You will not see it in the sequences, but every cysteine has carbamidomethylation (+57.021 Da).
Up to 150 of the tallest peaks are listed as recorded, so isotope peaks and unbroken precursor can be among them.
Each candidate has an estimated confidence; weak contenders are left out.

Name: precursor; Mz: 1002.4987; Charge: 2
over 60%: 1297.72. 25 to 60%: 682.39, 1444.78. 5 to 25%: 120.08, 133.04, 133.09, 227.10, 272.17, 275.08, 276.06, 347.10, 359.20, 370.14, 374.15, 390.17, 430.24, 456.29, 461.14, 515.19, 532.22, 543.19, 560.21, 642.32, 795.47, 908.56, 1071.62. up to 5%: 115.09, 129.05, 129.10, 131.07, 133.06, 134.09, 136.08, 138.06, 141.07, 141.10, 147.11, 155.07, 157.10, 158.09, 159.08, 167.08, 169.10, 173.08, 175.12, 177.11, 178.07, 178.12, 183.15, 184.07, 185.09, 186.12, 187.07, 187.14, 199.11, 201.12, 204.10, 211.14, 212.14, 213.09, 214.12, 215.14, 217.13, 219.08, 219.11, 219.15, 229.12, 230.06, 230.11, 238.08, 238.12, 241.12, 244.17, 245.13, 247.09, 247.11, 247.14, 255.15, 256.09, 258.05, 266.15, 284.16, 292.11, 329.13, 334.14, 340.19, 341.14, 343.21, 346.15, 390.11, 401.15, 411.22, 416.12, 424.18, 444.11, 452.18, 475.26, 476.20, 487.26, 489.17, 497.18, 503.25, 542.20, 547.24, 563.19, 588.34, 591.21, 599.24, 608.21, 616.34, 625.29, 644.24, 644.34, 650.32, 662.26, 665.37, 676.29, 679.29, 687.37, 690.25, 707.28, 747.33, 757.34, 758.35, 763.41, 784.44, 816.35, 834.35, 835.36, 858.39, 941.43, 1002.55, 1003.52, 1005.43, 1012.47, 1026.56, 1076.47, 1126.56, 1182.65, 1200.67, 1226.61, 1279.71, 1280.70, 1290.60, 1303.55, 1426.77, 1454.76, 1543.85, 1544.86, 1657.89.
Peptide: ADCNVFPEYILPELAPR (0.99)
Mods: only the fixed ones
Elemental formula: C91H138N22O27S
Monoisotopic mass: 2002.9822 Da
Precursor mass error: +0.3 ppm
Cleavages seen: 14 of 16
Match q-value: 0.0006
Fragment matches: {"1297.72": "y11", "1444.78": "y12", "682.39": "y6", "275.08": "internal CN", "560.21": "b5", "795.47": "y7", "374.15": "internal CNV", "1071.62": "y9", "456.29": "y4", "272.17": "y2", "461.14": "b4", "908.56": "y8", "390.17": "internal PEY", "133.04": "imm. C(cam)", "347.10": "b3", "120.08": "imm. F", "532.22": "a5", "227.10": "internal PE", "543.19": "b5-NH3", "276.06": "internal DC", "343.21": "y3", "390.11": "internal DCN", "175.12": "y1", "503.25": "internal PEYI", "187.07": "b2", "136.08": "imm. Y", "255.15": "y2-NH3", "1200.67": "y10", "214.12": "internal NV", "489.17": "internal DCNV", "707.28": "b6", "616.34": "internal PEYIL", "411.22": "internal PELA", "690.25": "b6-NH3", "340.19": "internal LPE", "186.12": "internal NV-CO", "1426.77": "y12-H2O", "665.37": "y6-NH3", "199.11": "internal PE-CO", "1544.86": "y13 iso1", "1657.89": "y14", "1280.70": "y11-NH3", "247.14": "internal VF", "245.13": "internal FP", "159.08": "a2", "1543.85": "y13", "679.29": "a6", "542.20": "b5-H2O", "1182.65": "y10-H2O", "211.14": "internal LP", "169.10": "internal AP", "141.10": "internal AP-CO", "247.09": "internal CN-CO", "219.15": "internal VF-CO", "183.15": "internal LP-CO", "158.09": "y1-NH3", "1279.71": "y11-H2O", "217.13": "internal FP-CO"}

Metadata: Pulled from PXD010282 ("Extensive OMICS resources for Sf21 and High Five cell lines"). Species listed for the study: Spodoptera frugiperda and Trichoplusia ni. Recorded for this sample: strain: Sf21; material: cells; extract: tryptic peptides, high pH reversed-phase prefractionated; method: MaxQuant Andromeda peak list, HCD FTMS. Proteolysis was carried out with trypsin. Fragments with a clear isotope pattern were recalculated as singly charged ions.